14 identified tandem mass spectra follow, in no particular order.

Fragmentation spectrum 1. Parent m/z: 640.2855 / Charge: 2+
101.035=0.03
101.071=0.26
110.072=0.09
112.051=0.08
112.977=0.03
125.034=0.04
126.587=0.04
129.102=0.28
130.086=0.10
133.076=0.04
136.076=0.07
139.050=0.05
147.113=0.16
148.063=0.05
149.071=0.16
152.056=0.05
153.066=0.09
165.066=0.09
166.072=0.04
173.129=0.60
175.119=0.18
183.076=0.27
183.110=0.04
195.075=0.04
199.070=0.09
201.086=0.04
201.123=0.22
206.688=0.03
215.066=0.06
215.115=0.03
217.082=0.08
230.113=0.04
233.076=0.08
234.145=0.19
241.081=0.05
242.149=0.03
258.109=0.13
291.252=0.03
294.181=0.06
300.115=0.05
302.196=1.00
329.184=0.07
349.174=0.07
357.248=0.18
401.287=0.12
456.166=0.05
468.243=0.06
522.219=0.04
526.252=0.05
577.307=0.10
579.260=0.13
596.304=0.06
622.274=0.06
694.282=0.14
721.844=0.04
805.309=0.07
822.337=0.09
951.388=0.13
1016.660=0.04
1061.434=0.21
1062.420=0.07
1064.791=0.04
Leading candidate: SLQEQDTEDSK
Confidence: firm
Molecular formula: C50H82N14O25
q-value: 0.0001
Observed mass: 1278.556 Da
Stretches of unproven order: S1-L2, T7-E8
Annotation: imm. Q (101.071); y1-H2O (129.102); y1-NH3 (130.086); y1 (147.113); a2 (173.129); b2-H2O (183.110); b2 (201.123); y2 (234.145); b3 (329.184); y3 (349.174); y5 (579.260); y6 (694.282); y7-NH3 (805.309); y7 (822.337); y8 (951.388); y9-H2O (1061.434); y9-NH3 (1062.420)

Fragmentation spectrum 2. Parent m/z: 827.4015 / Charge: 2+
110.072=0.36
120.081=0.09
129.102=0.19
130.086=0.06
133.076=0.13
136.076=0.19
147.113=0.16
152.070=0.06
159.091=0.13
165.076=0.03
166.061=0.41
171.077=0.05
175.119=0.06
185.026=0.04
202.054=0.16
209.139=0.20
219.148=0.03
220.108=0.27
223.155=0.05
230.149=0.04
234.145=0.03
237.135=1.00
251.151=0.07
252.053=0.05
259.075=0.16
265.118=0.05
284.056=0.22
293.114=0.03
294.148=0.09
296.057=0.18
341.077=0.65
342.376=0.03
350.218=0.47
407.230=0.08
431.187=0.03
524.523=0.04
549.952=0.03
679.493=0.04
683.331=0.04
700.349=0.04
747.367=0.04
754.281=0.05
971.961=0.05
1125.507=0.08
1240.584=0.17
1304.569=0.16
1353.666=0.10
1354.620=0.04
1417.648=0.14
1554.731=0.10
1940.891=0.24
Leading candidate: VHLSAMTENTYLM(ox)K
Confidence: good
Molecular formula: C71H116N18O23S2
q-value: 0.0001
Observed mass: 1652.788 Da
Stretches of unproven order: S4-Y11
Annotation: imm. H (110.072); y1-H2O (129.102); y1-NH3 (130.086); imm. Y (136.076); y1 (147.113); a2 (209.139); int HL-CO (223.155); y2-CH4SO (230.149); b2 (237.135); int HL (251.151); int TY (265.118); y2 (294.148); b3 (350.218); y3 (407.230); y11-CH4SO (1240.584); y11 (1304.569); y12-CH4SO (1353.666); y12 (1417.648); y13 (1554.731)

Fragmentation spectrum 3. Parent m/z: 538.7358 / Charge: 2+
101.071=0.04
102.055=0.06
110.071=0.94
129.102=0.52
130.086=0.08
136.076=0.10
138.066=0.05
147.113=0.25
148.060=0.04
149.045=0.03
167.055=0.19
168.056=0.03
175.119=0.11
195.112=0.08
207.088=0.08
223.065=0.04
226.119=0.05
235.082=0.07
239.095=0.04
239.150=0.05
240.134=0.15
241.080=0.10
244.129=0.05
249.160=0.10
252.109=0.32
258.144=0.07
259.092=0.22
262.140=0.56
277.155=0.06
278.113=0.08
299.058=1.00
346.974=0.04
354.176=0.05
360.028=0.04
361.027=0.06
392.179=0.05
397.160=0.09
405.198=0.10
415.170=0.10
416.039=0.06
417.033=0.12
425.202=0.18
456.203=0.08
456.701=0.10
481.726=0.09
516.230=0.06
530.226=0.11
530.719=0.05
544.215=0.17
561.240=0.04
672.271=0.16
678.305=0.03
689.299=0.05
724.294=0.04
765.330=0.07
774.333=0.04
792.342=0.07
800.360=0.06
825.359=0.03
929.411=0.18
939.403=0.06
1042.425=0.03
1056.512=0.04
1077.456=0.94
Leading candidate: HNYEQKEE
Confidence: firm
Molecular formula: C45H65N13O18
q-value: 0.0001
Observed mass: 1075.457 Da
Stretches of unproven order: none
Annotation: imm. Q (101.071); imm. E (102.055); imm. H (110.071); imm. Y (136.076); y1 (148.060); b2-NH3 (235.082); b2 (252.109); y2-H2O (259.092); b6-NH3 2+ (392.179); b3-H2O (397.160); y3 (405.198); b3 (415.170); b7-H2O 2+ (456.203); b7-NH3 2+ (456.701); y4-NH3 (516.230); parent-NH3 2+ (530.226); b4 (544.215); b5 (672.271); b6 (800.360); y6 (825.359); b7 (929.411); y7 (939.403)

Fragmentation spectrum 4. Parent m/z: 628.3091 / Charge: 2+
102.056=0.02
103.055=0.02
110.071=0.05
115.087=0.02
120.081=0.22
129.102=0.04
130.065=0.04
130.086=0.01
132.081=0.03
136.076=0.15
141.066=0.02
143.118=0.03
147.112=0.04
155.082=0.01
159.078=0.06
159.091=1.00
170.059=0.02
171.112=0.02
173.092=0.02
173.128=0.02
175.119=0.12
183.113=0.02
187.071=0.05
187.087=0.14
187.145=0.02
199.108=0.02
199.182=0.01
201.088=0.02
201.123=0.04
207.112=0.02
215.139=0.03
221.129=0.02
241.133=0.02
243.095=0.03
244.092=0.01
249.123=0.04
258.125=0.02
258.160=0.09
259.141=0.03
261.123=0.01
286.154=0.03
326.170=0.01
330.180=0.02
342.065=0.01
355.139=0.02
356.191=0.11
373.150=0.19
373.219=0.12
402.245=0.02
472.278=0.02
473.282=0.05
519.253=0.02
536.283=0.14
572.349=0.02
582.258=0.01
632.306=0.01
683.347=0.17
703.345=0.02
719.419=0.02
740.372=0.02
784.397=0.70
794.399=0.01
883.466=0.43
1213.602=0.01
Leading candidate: DAWVTFYPTR
Confidence: firm
Molecular formula: C60H82N14O16
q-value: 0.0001
Observed mass: 1254.604 Da
Stretches of unproven order: D1-A2, P8-T9
Annotation: imm. F (120.081); imm. Y (136.076); a2 (159.078); imm. W (159.091); int PT-CO (171.112); int VT-CO (173.128); y1 (175.119); int VT-H2O (183.113); b2 (187.071); int PT (199.108); int VT (201.123); int TF-CO (221.129); int TF (249.123); int AW (258.125); int WV-CO (258.160); y2-NH3 (259.141); int YP (261.123); int WV (286.154); b3-H2O (355.139); y3-NH3 (356.191); b3 (373.150); y3 (373.219); y4-NH3 (519.253); y4 (536.283); y5 (683.347); y6 (784.397); y7 (883.466)

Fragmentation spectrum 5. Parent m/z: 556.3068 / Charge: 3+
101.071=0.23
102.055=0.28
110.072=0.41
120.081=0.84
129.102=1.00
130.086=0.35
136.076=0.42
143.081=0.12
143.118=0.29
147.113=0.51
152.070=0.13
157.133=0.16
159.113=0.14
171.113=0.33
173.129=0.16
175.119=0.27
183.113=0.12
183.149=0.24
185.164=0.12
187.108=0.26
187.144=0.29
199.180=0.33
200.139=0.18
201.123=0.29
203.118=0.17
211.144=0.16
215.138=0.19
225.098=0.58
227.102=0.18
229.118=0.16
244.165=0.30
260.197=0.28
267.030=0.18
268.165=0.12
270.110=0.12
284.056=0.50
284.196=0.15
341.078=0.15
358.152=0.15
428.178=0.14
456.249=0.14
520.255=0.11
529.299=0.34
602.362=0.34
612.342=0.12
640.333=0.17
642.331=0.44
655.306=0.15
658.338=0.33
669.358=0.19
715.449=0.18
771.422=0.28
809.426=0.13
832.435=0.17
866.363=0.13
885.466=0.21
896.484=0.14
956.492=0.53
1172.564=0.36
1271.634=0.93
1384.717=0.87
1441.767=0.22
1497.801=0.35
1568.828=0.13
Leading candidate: LKPSGGEINIEGPDIK
Confidence: good
Molecular formula: C73H123N19O25
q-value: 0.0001
Observed mass: 1665.899 Da
Stretches of unproven order: L1-E7, G12-D14
Annotation: imm. E (102.055); y1-H2O (129.102); y1-NH3 (130.086); y1 (147.113); y2 (260.197); y5 (529.299); y6-H2O (640.333); y6 (658.338); b7 (669.358); y7 (771.422); y8 (885.466); b9 (896.484)

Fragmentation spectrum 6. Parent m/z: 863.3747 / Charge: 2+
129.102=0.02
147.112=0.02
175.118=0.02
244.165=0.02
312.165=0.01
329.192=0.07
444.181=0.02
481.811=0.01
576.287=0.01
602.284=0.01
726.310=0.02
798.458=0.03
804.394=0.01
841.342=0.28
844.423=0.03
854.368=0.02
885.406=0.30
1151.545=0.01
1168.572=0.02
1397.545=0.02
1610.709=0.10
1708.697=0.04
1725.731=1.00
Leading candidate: DGRDGAPGDPGESGEPGR
Confidence: good
Molecular formula: C67H104N24O30
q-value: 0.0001
Observed mass: 1724.735 Da
Stretches of unproven order: G2-D4, G5-G8, P10-E12, S13-E15, P16-G17
Annotation: y1 (175.118); y3-NH3 (312.165); y3 (329.192); b4 (444.181); y6 (602.284); b8 (726.310); b9 (841.342); parent-H2O 2+ (854.368); y9 (885.406); b15 (1397.545); y17 (1610.709); parent (1725.731)

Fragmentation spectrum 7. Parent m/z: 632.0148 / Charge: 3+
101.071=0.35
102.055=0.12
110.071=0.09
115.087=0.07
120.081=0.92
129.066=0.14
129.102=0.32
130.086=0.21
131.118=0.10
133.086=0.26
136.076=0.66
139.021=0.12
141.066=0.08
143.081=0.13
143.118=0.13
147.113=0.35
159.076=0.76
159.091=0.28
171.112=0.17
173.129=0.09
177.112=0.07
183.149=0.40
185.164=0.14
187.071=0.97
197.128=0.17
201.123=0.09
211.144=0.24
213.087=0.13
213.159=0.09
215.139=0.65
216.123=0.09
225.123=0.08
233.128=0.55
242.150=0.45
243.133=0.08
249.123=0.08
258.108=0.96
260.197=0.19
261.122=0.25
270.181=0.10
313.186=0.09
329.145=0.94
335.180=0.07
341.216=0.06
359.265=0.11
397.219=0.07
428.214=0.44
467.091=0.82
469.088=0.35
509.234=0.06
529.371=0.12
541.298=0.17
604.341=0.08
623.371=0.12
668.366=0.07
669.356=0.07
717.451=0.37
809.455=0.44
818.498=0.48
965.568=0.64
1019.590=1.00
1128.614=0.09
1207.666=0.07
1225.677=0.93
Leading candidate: DAAAVLQPYFTSTGLVIK
Confidence: firm
Molecular formula: C88H140N20O26
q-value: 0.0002
Observed mass: 1893.023 Da
Stretches of unproven order: D1-A2, P8-Y9, S12-T13, G14-L15
Annotation: imm. Q (101.071); int AA-CO (115.087); imm. F (120.081); y1-H2O (129.102); y1-NH3 (130.086); imm. Y (136.076); int AA (143.081); int AV-CO (143.118); y1 (147.113); a2 (159.076); int AV (171.112); int VL-CO (185.164); b2 (187.071); int VL (213.159); int PY-CO (233.128); int LQ (242.150); int FT (249.123); b3 (258.108); y2 (260.197); int PY (261.122); int GLV (270.181); int AAAV (313.186); b4 (329.145); int VLQ (341.216); y3 (359.265); b5 (428.214); y5 (529.371); b6 (541.298); y11-H2O 2+ (604.341); y12-H2O 2+ (668.366); b7 (669.356); y7 (717.451); y8 (818.498); y9 (965.568); y11-H2O (1207.666); y11 (1225.677)

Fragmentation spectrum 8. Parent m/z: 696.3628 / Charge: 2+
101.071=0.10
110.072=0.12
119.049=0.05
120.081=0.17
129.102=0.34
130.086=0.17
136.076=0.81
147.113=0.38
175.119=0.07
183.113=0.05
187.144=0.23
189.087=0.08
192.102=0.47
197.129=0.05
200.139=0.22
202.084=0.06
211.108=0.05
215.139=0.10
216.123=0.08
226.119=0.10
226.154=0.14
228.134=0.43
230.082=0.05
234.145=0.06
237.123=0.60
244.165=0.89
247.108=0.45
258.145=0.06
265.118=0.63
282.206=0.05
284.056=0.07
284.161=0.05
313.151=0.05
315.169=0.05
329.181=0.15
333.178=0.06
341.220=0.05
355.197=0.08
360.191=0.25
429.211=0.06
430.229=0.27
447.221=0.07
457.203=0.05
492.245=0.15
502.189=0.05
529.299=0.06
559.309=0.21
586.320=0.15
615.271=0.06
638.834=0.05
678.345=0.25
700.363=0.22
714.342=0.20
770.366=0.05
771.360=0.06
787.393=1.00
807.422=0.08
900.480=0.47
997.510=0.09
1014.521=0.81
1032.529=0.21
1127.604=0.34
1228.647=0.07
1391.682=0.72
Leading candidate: YTINISNGVGEPK
Confidence: firm
Molecular formula: C61H98N16O21
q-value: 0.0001
Observed mass: 1390.711 Da
Stretches of unproven order: G10-E11
Annotation: y1-H2O (129.102); y1-NH3 (130.086); imm. Y (136.076); y1 (147.113); int TI-CO (187.144); int TI-H2O (197.129); int IN-CO (200.139); int SN (202.084); int TI (215.139); y2-H2O (226.154); int IN (228.134); a2 (237.123); y2 (244.165); b2-H2O (247.108); b2 (265.118); int NIS (315.169); int TIN (329.181); int INI (341.220); y3-H2O (355.197); b3-H2O (360.191); int NISN (429.211); y4 (430.229); b4 (492.245); y5 (529.299); y6 (586.320); y7 (700.363); y8-NH3 (770.366); y8 (787.393); y9 (900.480); y10 (1014.521); y11 (1127.604); y12 (1228.647)

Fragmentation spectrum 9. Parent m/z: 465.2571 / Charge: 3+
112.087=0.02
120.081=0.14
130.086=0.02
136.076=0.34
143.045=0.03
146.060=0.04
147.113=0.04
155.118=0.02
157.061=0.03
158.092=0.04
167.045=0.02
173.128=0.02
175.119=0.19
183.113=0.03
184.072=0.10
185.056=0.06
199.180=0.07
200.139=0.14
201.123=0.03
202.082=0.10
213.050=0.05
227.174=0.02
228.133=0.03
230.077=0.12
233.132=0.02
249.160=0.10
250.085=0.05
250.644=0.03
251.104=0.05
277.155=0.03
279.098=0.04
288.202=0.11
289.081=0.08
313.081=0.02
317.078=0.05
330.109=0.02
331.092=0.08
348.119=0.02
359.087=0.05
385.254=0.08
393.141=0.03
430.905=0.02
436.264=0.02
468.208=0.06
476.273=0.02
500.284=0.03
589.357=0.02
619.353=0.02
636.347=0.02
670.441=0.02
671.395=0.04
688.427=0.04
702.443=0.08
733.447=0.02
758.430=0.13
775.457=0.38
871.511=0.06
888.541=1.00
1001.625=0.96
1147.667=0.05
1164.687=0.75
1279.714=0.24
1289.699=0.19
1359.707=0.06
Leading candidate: NDYLLSFRPIR
Confidence: firm
Molecular formula: C64H100N18O17
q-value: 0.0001
Observed mass: 1392.749 Da
Stretches of unproven order: F7-R8
Annotation: imm. R-NH3 (112.087); imm. F (120.081); imm. Y (136.076); y1-NH3 (158.092); int LS-CO (173.128); y1 (175.119); int LS-H2O (183.113); int LL-CO (199.180); int LS (201.123); a2 (202.082); b2-NH3 (213.050); int LL (227.174); b2 (230.077); int YL-CO (249.160); int DY-CO (251.104); int YL (277.155); int DY (279.098); y2 (288.202); y3 (385.254); b3 (393.141); y7-NH3 2+ (436.264); y5-NH3 (671.395); y5 (688.427); y6-NH3 (758.430); y6 (775.457); y7-NH3 (871.511); y7 (888.541); y8 (1001.625); y9-NH3 (1147.667); y9 (1164.687); y10 (1279.714)

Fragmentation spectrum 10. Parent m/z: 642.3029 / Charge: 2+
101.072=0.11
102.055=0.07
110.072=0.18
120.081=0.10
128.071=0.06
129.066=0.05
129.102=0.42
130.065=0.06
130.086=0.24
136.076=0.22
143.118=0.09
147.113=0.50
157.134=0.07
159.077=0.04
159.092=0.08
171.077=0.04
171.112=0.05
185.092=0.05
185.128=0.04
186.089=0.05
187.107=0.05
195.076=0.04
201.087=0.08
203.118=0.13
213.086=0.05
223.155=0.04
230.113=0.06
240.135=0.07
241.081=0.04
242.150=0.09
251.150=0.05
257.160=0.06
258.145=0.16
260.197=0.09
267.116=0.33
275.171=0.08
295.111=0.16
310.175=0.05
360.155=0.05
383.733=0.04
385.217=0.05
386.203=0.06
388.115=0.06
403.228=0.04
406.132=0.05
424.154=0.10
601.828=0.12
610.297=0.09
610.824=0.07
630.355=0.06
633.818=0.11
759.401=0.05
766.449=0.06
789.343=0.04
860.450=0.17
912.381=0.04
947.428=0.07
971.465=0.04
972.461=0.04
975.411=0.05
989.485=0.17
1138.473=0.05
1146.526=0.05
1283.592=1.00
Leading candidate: M(ox)FETENLQQK
Confidence: firm
Molecular formula: C54H86N14O20S
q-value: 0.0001
Observed mass: 1282.591 Da
Stretches of unproven order: M1-F2, N6-L7
Annotation: imm. Q (101.072); imm. E (102.055); imm. F (120.081); y1-H2O (129.102); y1-NH3 (130.086); y1 (147.113); y2-H2O (257.160); y2-NH3 (258.145); a2 (267.116); y2 (275.171); b2 (295.111); b3-CH4SO (360.155); y3-H2O (385.217); y3-NH3 (386.203); y3 (403.228); b3 (424.154); parent-CH4SO 2+ (610.297); y5 (630.355); y6 (759.401); y7 (860.450); y8-H2O (971.465); y8-NH3 (972.461); y8 (989.485); parent (1283.592)

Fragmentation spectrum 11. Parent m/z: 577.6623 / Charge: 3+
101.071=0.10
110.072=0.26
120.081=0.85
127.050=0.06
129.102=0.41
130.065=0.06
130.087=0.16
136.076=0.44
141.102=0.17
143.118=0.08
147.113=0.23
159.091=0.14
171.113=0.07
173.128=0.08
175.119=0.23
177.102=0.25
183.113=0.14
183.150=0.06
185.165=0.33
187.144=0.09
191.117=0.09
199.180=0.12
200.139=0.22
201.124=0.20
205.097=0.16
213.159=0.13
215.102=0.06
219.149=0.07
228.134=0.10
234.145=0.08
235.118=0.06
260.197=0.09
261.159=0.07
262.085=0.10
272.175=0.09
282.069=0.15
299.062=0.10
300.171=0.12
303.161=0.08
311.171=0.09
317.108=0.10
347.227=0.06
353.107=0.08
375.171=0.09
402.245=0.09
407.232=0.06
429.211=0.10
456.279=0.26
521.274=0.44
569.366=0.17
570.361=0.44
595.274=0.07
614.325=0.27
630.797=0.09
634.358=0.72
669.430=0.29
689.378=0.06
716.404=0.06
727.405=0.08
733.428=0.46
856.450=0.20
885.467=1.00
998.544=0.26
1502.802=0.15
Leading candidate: KLDVLSNDLVINM(ox)IK
Confidence: firm
Molecular formula: C76H135N19O24S
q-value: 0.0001
Observed mass: 1729.965 Da
Stretches of unproven order: K1-V4, S6-D8
Annotation: y1-H2O (129.102); y1-NH3 (130.087); y1 (147.113); y2 (260.197); int SND (317.108); int INM(ox) (375.171); y3 (407.232); b4 (456.279); y4 (521.274); b5 (569.366); y5-CH4SO (570.361); y5 (634.358); y6-CH4SO (669.430); y6-NH3 (716.404); y6 (733.428); b8 (885.467); b9 (998.544)

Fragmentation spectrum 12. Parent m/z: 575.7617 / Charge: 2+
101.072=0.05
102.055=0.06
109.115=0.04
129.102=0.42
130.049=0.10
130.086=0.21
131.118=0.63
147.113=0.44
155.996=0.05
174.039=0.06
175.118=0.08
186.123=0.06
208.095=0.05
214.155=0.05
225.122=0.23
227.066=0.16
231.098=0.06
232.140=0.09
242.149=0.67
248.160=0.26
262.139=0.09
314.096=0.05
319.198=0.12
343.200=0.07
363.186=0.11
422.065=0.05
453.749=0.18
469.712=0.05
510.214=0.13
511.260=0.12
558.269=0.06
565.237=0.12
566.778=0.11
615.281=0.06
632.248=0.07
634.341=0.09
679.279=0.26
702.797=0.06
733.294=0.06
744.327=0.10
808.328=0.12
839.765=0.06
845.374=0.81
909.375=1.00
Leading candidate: LQTENGEM(ox)GR
Confidence: firm
Molecular formula: C44H75N15O19S
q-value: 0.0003
Observed mass: 1149.509 Da
Stretches of unproven order: L1-Q2, G6-M8
Annotation: imm. Q (101.072); imm. E (102.055); y1 (175.118); a2 (214.155); b2-NH3 (225.122); y2 (232.140); b2 (242.149); b3 (343.200); y9-H2O 2+ (510.214); y5 (565.237); y6-CH4SO (615.281); y6 (679.279); y7-CH4SO (744.327); y7 (808.328); y8-CH4SO (845.374); y8 (909.375)

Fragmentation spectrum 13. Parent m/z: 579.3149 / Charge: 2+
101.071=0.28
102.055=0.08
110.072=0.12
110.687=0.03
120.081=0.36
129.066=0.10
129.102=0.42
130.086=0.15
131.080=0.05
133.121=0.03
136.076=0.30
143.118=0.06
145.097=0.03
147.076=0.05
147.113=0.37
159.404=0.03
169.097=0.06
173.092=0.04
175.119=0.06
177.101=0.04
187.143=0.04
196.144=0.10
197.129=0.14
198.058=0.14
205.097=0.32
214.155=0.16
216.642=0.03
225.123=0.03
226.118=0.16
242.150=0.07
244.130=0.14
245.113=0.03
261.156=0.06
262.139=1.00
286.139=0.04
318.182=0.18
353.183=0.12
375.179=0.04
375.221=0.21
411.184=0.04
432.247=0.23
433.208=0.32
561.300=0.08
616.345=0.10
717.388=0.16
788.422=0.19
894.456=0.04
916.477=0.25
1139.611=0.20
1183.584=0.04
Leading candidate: QLQATAEQIR
Confidence: good
Molecular formula: C48H84N16O17
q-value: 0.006
Observed mass: 1156.615 Da
Stretches of unproven order: Q1-L2, A6-I9
Annotation: a1 (101.071); imm. E (102.055); y1 (175.119); a2 (214.155); b2-NH3 (225.123); b2 (242.150); b3-NH3 (353.183); y5 (616.345); y6 (717.388); y7 (788.422); y8 (916.477)

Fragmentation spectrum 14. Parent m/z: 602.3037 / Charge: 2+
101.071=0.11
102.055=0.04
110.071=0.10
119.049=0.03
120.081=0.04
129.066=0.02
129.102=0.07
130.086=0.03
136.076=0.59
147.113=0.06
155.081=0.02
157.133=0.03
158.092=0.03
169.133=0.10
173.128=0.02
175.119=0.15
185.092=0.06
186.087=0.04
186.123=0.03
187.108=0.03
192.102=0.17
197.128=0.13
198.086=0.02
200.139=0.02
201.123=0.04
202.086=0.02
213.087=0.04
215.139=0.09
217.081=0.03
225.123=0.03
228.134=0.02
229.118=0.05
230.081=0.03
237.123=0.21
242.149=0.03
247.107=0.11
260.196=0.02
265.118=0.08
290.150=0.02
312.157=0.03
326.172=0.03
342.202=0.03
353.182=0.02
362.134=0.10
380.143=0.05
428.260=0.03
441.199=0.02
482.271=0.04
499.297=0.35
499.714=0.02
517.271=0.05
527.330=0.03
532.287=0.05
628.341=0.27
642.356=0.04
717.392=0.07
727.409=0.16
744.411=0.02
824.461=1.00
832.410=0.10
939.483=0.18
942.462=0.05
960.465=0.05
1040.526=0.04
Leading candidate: YTDPVEPNIR
Confidence: firm
Molecular formula: C53H82N14O18
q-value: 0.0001
Observed mass: 1202.593 Da
Stretches of unproven order: P7-I9
Annotation: imm. E (102.055); imm. Y (136.076); y1-NH3 (158.092); int PV-CO (169.133); y1 (175.119); int DP-CO (185.092); int PV (197.128); int NI-CO (200.139); int VE-CO (201.123); int DP (213.087); int TD (217.081); int NI (228.134); int VE (229.118); a2 (237.123); b2-H2O (247.107); b2 (265.118); int DPV (312.157); int PVE (326.172); b3-H2O (362.134); b3 (380.143); int DPVE (441.199); y4-NH3 (482.271); y4 (499.297); y5 (628.341); y6 (727.409); y7 (824.461); y8 (939.483); y9 (1040.526)

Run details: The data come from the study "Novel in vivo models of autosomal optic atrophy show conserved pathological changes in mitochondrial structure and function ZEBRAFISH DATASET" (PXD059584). Organism: Danio rerio. The study tests how loss of Opa1, the gene behind autosomal optic atrophy, affects mitochondrial proteins in vivo, using zebrafish opa1 crispant larvae. Heads of opa1 crispant and buffer-injected control larvae at about 123 hours post fertilisation were compared by label-free proteomics. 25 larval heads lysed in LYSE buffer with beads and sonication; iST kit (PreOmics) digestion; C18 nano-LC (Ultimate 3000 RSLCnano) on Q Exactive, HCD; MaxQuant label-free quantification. Enzymatic digestion was performed using trypsin. Instrument used: Q Exactive. The peak lists were processed by MaxQuant, which moves fragments of known charge to their 1+ m/z.